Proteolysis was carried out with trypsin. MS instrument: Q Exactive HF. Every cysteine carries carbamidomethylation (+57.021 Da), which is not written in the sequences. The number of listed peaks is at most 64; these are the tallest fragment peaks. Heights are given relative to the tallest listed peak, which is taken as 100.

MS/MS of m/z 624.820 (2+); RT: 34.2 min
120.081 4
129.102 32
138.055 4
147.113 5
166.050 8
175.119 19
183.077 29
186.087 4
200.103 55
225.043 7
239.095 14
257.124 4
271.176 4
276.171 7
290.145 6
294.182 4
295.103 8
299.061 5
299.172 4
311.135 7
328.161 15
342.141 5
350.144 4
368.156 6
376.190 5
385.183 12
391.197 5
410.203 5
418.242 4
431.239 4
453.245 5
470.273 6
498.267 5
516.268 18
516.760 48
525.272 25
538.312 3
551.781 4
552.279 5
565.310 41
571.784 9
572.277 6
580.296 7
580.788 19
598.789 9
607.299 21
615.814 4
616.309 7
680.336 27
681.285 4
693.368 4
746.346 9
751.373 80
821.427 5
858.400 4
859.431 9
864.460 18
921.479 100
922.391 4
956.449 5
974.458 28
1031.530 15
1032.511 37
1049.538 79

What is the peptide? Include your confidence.
AQQGIADFKDR
Probability: 99%

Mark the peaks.
175.119 = y1+, 290.145 = y2+, 418.242 = y3+, 565.310 = y4+, 680.336 = y5+, 751.373 = y6+, 376.190 = y6++, 864.460 = y7+, 921.479 = y8+, 1049.538 = y9+, 525.272 = y9++, 200.103 = b2+, 328.161 = b3+, 385.183 = b4+, 498.267 = b5+, 1031.530 = y9-H2O+, 1032.511 = y9-NH3+, 516.268 = y9-H2O++, 516.760 = y9-NH3++, 580.296 = y10-H2O++, 580.788 = y10-NH3++, 183.077 = b2-NH3+, 311.135 = b3-NH3+, 368.156 = b4-NH3+, 552.279 = b6-NH3+, 470.273 = a5+, 615.814 = parent-H2O++, 616.309 = parent-NH3++, 186.087 = int(QG), 257.124 = int(QQ), 299.172 = int(QGI), 120.081 = imm. F
Apparently also in the isolation window: FKDLGEEHFK/2 at m/z 625.31, with 147.113 = y1+, 276.171 = b2+, 294.182 = y2+, 391.197 = b3+, 431.239 = y3+, 746.346 = y6+, 859.431 = y7+, 956.449 = b8+, 974.458 = y8+